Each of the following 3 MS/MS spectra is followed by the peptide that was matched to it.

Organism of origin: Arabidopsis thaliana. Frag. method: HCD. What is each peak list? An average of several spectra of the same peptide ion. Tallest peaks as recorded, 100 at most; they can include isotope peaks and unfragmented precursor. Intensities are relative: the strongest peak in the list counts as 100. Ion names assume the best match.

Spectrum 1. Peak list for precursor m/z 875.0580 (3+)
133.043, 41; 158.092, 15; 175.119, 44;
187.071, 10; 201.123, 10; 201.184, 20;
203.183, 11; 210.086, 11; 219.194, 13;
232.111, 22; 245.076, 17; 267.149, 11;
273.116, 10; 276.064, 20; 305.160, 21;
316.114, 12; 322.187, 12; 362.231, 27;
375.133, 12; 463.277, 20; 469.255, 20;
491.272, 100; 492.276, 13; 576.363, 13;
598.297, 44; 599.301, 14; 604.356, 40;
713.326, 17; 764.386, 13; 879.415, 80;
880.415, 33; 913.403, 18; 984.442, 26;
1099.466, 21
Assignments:
175.119,y(1)
322.187,y(2)
469.255,y(3)
598.297,y(4)
713.326,y(5)
913.403,y(7)
984.442,y(8)
1099.466,y(9)
362.231,b(1)
491.272,b(2)
604.356,b(3)
764.386,b(4)
879.415,b(5)
158.092,y(1)-NH3
305.160,y(2)-NH3
463.277,a(2)
576.363,a(3)
187.071,internal DA
245.076,internal ED
276.064,internal C(cam)D
316.114,internal AED
375.133,internal C(cam)VD
133.043,immonium C(cam)
492.276,b(2) iso1
599.301,y(4) iso1
880.415,b(5) iso1
Assignment: (itraq8)-GEIC(cam)DIN(deam)GTC(cam)VDAAEDEFFR [almost certain, 99%]
Order not fixed by the main ion series: I6-V11, A14-E15

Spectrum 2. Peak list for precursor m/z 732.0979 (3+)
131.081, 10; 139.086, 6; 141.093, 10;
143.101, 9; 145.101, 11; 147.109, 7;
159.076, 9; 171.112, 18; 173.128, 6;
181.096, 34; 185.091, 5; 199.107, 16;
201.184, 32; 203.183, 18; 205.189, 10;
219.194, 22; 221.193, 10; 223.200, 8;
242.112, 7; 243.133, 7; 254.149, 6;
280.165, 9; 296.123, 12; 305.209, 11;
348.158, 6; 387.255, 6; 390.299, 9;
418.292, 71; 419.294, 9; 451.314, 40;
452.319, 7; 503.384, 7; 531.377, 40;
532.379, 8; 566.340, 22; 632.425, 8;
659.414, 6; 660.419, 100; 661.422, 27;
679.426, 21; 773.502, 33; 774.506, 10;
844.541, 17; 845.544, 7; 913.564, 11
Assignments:
451.314,y(1)
566.340,y(2)
679.426,y(3)
418.292,b(1)
531.377,b(2)
660.419,b(3)
773.502,b(4)
844.541,b(5)
661.422,y(3)-H2O
913.564,b(6)-H2O
390.299,a(1)
503.384,a(2)
632.425,a(3)
131.081,internal AS-CO
159.076,internal AS
171.112,internal PT-CO
181.096,internal PT-H2O
199.107,internal PT
243.133,internal LE
305.209,whole tag
419.294,b(1) iso1
452.319,y(1) iso1
532.379,b(2) iso1
774.506,b(4) iso1
845.544,b(5) iso1
Assignment: (itraq8)-LLELASATDPTVLDK(itraq8) [almost certain, 99%]
Order not fixed by the main ion series: S6-V12

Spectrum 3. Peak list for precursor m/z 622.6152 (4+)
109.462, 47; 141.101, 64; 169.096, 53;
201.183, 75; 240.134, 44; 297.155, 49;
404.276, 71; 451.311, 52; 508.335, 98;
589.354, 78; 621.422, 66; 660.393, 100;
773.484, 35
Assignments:
451.311,y(1)
508.335,y(2)
404.276,b(1)
589.354,b(3)
660.393,b(4)
141.101,internal PA-CO
169.096,internal PA
240.134,internal PAA
297.155,internal PAAG
Assignment: (itraq8)-VGQAIENNDLPAAGLVLGK(itraq8) [highly likely, 90%]
Order not fixed by the main ion series: G2-Q3, I5-L17